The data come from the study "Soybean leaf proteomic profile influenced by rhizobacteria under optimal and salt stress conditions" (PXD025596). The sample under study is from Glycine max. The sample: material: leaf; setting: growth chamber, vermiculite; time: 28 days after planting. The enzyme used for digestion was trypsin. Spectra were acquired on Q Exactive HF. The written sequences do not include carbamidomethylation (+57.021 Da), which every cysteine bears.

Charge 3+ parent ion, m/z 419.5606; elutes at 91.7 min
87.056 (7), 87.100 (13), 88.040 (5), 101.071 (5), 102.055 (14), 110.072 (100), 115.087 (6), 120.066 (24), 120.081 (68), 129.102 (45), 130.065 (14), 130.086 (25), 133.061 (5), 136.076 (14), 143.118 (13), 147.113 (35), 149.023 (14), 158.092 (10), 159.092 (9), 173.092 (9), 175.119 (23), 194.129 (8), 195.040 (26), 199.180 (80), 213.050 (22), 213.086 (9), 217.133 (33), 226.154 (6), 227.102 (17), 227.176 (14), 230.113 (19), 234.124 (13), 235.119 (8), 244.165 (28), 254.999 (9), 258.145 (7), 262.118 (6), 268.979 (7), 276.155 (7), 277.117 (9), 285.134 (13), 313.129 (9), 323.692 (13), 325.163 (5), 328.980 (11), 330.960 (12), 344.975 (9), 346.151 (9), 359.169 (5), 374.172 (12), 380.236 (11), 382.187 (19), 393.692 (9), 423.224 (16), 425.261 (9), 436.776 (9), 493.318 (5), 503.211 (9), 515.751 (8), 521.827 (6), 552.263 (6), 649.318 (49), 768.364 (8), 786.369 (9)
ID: LLPFHPEFEK (confidence 0.99)
PTMs: none
Chemical formula: C62H89N13O15
Precursor mass error: -0.1 ppm
Backbone bonds with an ion: 7 of 9
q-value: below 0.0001
Observed mass: 1255.660 Da
Annotated peaks: 147.113 y(1), 276.155 y(2), 423.224 y(3), 552.263 y(4), 649.318 y(5), 325.163 y(5)^2, 786.369 y(6), 393.692 y(6)^2, 515.751 y(8)^2, 227.176 b(2), 129.102 y(1)-H2O, 130.086 y(1)-NH3, 258.145 y(2)-H2O, 768.364 y(6)-H2O, 199.180 a(2), 227.102 int. PE, 235.119 int. HP, 277.117 int. EF, 285.134 int. FH, 374.172 int. PEF, 382.187 int. PFH, 503.211 int. PEFE, 102.055 E immonium, 110.072 H immonium, 120.081 F immonium